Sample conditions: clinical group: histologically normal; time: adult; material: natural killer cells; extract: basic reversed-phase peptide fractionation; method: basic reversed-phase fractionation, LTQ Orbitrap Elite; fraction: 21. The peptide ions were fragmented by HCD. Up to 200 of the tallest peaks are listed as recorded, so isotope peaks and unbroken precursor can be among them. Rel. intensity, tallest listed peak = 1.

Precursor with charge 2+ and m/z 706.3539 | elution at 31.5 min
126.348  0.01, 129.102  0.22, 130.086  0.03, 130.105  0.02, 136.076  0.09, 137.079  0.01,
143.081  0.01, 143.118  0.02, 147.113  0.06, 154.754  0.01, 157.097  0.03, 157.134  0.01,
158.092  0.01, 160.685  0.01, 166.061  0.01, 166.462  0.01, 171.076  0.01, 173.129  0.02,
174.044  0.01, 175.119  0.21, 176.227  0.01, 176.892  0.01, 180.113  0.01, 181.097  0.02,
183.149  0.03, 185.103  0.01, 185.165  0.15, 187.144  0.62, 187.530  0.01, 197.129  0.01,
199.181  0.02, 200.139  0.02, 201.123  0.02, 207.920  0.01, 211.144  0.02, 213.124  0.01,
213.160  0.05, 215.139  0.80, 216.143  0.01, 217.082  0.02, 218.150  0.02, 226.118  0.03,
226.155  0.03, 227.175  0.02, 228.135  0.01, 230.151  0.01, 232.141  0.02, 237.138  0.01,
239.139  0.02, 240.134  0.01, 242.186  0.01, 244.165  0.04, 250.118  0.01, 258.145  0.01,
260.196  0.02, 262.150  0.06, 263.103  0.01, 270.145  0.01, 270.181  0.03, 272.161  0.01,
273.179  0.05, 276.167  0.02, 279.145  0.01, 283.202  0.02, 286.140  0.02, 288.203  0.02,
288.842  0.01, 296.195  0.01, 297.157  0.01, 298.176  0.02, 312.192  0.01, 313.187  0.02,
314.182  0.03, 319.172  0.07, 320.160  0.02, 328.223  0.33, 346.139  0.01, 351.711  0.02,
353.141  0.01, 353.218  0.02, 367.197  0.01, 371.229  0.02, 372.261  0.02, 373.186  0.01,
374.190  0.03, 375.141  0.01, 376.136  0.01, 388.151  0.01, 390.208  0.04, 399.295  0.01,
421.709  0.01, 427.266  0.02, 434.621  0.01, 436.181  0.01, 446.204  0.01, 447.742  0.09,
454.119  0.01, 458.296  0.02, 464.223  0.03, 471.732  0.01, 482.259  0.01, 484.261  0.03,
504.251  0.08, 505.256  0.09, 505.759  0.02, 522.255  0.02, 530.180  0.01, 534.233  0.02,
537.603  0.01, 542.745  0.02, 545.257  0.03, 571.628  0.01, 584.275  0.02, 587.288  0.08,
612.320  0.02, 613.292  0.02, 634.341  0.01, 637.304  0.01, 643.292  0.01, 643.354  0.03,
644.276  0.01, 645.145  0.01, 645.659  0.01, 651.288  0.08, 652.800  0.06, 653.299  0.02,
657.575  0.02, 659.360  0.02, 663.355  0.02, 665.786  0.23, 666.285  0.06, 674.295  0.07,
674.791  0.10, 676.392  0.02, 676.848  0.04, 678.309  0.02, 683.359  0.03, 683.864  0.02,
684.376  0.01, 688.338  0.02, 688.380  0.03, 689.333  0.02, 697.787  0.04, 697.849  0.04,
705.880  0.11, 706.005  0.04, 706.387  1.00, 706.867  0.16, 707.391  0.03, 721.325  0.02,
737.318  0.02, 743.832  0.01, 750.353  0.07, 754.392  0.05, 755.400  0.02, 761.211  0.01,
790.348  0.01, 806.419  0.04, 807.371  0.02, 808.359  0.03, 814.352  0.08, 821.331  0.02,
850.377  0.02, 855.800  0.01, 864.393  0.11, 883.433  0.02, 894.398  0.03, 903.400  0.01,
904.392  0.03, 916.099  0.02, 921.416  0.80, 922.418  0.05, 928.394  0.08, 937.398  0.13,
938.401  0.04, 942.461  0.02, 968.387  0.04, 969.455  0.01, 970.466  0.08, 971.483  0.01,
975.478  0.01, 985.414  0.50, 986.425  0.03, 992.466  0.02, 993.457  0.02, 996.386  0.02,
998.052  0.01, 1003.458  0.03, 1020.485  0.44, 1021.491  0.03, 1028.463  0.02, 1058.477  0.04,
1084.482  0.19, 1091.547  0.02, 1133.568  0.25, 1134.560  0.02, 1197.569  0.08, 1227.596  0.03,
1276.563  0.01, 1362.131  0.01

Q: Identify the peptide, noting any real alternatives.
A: TLLVGNYM[+15.9949]NAGSR - confident

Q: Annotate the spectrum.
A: y(9)-CH4SO at 921.416; b(2) at 215.139; a(2) at 187.144; y(9) at 985.414; y(10)-CH4SO at 1020.485; b(3) at 328.223; y(11)-CH4SO at 1133.568; internal-VG-CO at 129.102; y(1) at 175.119; y(10) at 1084.482; internal-LV-CO at 185.165; y(8)-CH4SO at 864.393; imm Y at 136.076; y(8) at 928.394; y(6) at 651.288; y(11) at 1197.569; y(5) at 504.251; y(7) at 814.352; y(6)-CH4SO at 587.288; y(3) at 319.172; y(7)-CH4SO at 750.353; y(2) at 262.150; internal-LV at 213.160; y(9)-CH4SO M+1 at 922.418; y(4) at 390.208; y(9)-NH3 at 968.387; internal-LVG at 270.181; internal-VG at 157.097; y(10)-CH4SO M+1 at 1021.491; y(9) M+1 at 986.425; internal-LL at 227.175; internal-VG-CO M+1 at 130.105; y(10)-NH3^2 at 534.233; y(10)^2 at 542.745; internal-LL-CO at 199.181; b(2) M+1 at 216.143; y(4)-NH3 at 373.186; y(1)-NH3 at 158.092; b(2)-H2O at 197.129; imm Y M+1 at 137.079

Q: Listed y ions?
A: y1, y2, y3, y4, y5, y6, y7, y8, y9, y10 and y11.

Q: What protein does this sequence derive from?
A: Protein diaphanous homolog 1 (DIAPH1, O60610), residues 980 to 992.